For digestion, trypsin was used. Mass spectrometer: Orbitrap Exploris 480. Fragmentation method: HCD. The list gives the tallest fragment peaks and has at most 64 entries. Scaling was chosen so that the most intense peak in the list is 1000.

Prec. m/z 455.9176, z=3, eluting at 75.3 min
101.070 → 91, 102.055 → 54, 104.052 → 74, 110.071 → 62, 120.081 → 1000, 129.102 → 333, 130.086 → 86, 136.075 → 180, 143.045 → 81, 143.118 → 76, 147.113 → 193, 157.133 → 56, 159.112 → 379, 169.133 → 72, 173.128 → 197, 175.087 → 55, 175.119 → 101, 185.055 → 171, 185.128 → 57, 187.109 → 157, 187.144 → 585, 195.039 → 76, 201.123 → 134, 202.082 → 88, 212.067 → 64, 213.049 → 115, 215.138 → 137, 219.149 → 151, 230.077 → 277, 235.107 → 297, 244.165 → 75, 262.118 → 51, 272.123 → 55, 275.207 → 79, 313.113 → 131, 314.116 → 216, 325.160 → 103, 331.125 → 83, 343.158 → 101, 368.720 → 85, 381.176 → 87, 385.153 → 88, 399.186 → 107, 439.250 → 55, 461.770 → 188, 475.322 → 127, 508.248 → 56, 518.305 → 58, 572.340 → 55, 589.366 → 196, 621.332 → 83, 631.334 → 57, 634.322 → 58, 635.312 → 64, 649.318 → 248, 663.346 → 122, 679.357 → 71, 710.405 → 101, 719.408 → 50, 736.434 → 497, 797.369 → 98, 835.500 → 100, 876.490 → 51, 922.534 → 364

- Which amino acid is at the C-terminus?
  Lysine (K).

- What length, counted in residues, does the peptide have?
  Length: 12 residues.

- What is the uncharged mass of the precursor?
  Applying (m/z − 1.00728) × 3 yields 1364.731 Da.

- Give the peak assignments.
  147.113 y1 +K, 275.207 y2 +K, 475.322 y4 +SL, 589.366 y5 +N, 736.434 y6 +F, 368.720 y6++, 835.500 y7 +V, 922.534 y8 +S, 461.770 y8++, 230.077 b2 +DN, 331.125 b3 +T, 129.102 y1-H2O, 130.086 y1-NH3, 572.340 y5-NH3, 719.408 y6-NH3, 212.067 b2-H2O, 213.049 b2-NH3, 313.113 b3-H2O, 202.082 a2, 159.112 internal SV-CO, 173.128 internal IS-CO, 187.109 internal SV, 187.144 internal TI-CO, 201.123 internal IS, 215.138 internal TI, 262.118 internal FN, 120.081 Imm-F

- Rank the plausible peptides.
  DNTISVFNSLKK
Reliability: 0.99
Alternative assignments: none

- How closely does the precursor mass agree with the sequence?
  +0.7 ppm, based on a calculated m/z of 455.9173.

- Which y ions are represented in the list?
  y1, y2, y4, y5, y6, y7 and y8.

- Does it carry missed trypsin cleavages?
  1 missed: after K11.